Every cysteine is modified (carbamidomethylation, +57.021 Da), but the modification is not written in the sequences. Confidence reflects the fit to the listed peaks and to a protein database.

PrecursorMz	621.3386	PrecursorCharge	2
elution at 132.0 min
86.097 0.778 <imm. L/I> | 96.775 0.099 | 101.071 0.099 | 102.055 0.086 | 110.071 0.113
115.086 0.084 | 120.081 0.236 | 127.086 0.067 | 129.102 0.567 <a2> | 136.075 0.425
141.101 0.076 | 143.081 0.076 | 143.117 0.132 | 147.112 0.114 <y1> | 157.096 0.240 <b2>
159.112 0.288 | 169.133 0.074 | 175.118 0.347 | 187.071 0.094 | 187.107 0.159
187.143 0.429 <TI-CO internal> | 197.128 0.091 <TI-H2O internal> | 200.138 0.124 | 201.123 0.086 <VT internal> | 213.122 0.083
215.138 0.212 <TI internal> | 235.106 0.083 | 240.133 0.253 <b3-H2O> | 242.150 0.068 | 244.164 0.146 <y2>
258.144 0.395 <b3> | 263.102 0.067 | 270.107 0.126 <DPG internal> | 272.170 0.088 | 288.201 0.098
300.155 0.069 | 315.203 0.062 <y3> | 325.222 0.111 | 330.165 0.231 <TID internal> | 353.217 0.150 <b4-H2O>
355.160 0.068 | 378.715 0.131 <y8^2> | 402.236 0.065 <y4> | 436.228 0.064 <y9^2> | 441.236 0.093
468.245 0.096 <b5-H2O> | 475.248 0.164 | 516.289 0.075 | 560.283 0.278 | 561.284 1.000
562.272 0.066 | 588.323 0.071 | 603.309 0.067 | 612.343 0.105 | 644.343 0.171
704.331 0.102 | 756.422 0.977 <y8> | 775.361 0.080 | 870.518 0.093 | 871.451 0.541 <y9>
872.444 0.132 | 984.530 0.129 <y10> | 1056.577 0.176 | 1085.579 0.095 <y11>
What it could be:
1) GVTIDPGSLSAPK - 99%
Mods: none
Precursor mass error: -3.0 ppm
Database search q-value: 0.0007
Order not shown by the fragments: G1-V2, P6-L9
Another precursor seems to contribute: SVGELLQNQVR/2 at m/z 621.84, with 175.118 [y1], 187.107 [b2], 516.289 [y4], 644.343 [y5], 870.518 [y7], 1056.577 [y9]

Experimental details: Recorded for this sample: organism: Synechococcus; treatment: cyanophage infection. Protein digestion was performed with trypsin. The mass spectrometer used was Q Exactive, with HCD as the fragmentation method.